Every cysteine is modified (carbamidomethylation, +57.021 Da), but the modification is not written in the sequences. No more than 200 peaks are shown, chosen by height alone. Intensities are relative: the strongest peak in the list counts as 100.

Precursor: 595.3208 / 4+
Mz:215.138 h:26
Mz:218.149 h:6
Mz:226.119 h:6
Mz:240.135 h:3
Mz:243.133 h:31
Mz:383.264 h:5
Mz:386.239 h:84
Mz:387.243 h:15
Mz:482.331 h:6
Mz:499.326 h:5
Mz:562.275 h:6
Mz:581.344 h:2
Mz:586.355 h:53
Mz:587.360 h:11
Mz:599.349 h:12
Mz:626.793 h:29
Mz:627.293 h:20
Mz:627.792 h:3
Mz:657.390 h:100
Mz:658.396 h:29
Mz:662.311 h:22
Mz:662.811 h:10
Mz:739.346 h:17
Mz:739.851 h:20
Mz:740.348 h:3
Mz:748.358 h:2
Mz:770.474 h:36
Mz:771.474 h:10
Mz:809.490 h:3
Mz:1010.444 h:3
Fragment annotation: y2 +AK at 218.149 | y4 +PA at 386.239 | y5 +L at 499.326 | y6 +S at 586.355 | y7 +A at 657.390 | y8 +L at 770.474 | b2 +IE at 243.133 | b10++ at 562.275 | b11++ +E at 626.793 | b12++ +A at 662.311 | b14++ +AT at 748.358 | b14-H2O++ at 739.346 | a2 at 215.138 | int PAA at 240.135 | y4 isotope at 387.243 | y6 isotope at 587.360 | b11++ isotope at 627.293 | b11++ 2nd isotope at 627.792 | y7 isotope at 658.396 | b12++ isotope at 662.811 | b14-H2O++ isotope at 739.851 | b14-H2O++ 2nd isotope at 740.348 | y8 isotope at 771.474
Match: IEAGKAYNFEEAATLLASLPAAK
Confidence in the match: high, 99%
Precursor mass error: +0.5 ppm; Intensity explained: 94%; Bonds covered: 11 of 22; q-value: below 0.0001; Order not shown by the fragments: I1-E2, A3-E10, A13-T14, P20-A21, A22-K23

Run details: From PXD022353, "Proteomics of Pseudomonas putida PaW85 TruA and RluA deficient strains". The sample was taken from Pseudomonas putida KT2440. Sample details: strain: PaW85 (KT2440 isogenic); material: whole cells; genotype: wild type; medium: M9 glucose + casamino acids; time: mid-log phase. For digestion, trypsin was used. The spectra were recorded on LTQ Orbitrap XL.